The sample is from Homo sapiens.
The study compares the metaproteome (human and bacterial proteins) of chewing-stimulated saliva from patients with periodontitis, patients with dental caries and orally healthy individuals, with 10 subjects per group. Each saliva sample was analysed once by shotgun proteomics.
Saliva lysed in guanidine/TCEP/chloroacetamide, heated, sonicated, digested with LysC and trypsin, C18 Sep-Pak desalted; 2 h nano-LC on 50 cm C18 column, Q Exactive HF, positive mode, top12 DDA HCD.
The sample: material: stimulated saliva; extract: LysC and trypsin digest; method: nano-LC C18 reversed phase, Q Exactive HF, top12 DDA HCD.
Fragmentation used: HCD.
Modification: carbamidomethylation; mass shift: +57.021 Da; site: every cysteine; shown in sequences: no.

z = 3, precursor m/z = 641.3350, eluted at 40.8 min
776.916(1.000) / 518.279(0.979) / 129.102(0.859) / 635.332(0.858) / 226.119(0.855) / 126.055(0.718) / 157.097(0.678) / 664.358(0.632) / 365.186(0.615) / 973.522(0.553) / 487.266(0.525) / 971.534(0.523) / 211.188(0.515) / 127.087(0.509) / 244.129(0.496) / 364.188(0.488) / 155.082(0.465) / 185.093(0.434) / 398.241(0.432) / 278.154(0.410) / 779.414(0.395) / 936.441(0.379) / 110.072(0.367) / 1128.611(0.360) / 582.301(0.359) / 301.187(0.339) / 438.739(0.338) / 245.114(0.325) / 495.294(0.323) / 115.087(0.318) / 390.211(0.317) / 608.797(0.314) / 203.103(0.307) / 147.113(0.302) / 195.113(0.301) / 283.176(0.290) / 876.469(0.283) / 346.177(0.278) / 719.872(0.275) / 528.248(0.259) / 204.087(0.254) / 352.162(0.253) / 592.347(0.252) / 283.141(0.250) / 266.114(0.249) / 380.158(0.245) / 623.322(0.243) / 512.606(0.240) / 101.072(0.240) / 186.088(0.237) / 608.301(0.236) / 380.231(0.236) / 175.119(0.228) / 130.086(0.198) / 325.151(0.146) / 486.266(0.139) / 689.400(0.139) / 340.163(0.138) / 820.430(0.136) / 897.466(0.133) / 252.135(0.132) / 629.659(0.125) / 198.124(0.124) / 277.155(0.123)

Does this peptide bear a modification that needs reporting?
The answer is no.

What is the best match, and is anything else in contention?
* QGPSPQGGNKPQGPPPPPGK, probability 0.99

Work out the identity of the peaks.
776.916 (y(16)^2); 129.102 (y(1)-H2O); 635.332 (p-H2O^3); 664.358 (y(14)^2); 971.534 (y(10)); 398.241 (y(4)); 582.301 (int. PQGGNK); 301.187 (y(3)); 495.294 (y(5)); 608.797 (b(13)-H2O^2 13C); 147.113 (y(1)); 283.176 (y(3)-H2O); 719.872 (y(15)-NH3^2); 352.162 (b(4)-H2O); 592.347 (y(6)); 283.141 (b(3)); 266.114 (b(3)-NH3); 101.072 (a(1)); 186.088 (b(2)); 608.301 (b(13)-H2O^2); 380.231 (y(4)-H2O); 130.086 (y(1)-NH3); 486.266 (y(10)^2); 689.400 (y(7)); 340.163 (int. PQGG); 820.430 (y(17)^2); 897.466 (y(19)^2); 252.135 (int. GPP)

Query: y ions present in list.
y1, y3, y4, y5, y6, y7, y10, y14, y16, y17 and y19.